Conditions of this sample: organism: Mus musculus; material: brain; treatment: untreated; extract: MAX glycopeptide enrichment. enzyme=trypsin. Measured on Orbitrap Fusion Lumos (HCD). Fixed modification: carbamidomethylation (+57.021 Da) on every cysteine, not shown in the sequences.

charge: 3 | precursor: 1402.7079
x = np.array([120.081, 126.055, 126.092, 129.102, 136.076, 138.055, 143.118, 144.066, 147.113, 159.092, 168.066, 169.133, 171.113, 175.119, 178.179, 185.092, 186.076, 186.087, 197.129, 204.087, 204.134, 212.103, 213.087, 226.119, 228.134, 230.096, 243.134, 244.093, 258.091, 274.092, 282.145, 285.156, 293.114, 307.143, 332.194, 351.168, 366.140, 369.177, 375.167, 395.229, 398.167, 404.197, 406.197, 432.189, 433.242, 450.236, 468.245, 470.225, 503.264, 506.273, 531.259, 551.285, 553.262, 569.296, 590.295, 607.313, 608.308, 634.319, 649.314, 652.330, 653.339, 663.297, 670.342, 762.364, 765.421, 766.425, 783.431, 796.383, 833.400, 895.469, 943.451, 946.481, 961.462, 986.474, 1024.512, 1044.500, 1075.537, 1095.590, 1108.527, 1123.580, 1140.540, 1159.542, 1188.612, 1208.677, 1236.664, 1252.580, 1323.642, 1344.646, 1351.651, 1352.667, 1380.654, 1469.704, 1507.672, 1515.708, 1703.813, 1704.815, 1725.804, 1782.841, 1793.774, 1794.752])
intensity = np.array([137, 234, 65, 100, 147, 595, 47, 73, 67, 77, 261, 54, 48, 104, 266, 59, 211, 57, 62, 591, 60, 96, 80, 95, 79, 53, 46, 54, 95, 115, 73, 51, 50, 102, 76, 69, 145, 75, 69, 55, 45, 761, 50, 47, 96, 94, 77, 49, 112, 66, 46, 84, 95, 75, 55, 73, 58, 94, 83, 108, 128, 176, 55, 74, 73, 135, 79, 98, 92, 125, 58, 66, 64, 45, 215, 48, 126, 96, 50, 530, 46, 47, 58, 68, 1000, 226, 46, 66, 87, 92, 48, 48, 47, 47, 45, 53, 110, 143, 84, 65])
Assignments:
120.081 → imm F
129.102 → y1-H2O
136.076 → imm Y
143.118 → a2
147.113 → y1
171.113 → b2
282.145 → internal PPS
307.143 → y2
369.177 → internal PPSS
375.167 → internal PNY
395.229 → internal LPPS
404.197 → y3
406.197 → internal IYE
432.189 → internal GPNY
468.245 → internal PPSSV
503.264 → y4
506.273 → b5
531.259 → internal PNYVG
569.296 → internal PPSSVT
653.339 → b6
663.297 → y5
762.364 → y6
766.425 → b7
833.400 → y7
895.469 → b8
961.462 → y8
1024.512 → b9
1095.590 → a10
1108.527 → y9
1123.580 → b10
1236.664 → b11
1252.580 → y11
1351.651 → y12
1725.804 → y15
1782.841 → y16
Top candidate: LGPTHFLEEVLPPSSVTTIYELGPNYVGSFQAVCVPCK
Match probability: 99%
Modifications: only the fixed ones | Calculated monoisotopic mass: 4205.0853 Da | Precursor mass error: +3.9 ppm | Matched intensity: 46% | Cleavages seen: 21 of 37 | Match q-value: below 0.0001 | Protein: WD repeat and FYVE domain-containing protein 3 (Wdfy3, Q6VNB8) | Location: 1265-1302 | Organism: Mus musculus | Measured neutral mass: 4205.102 Da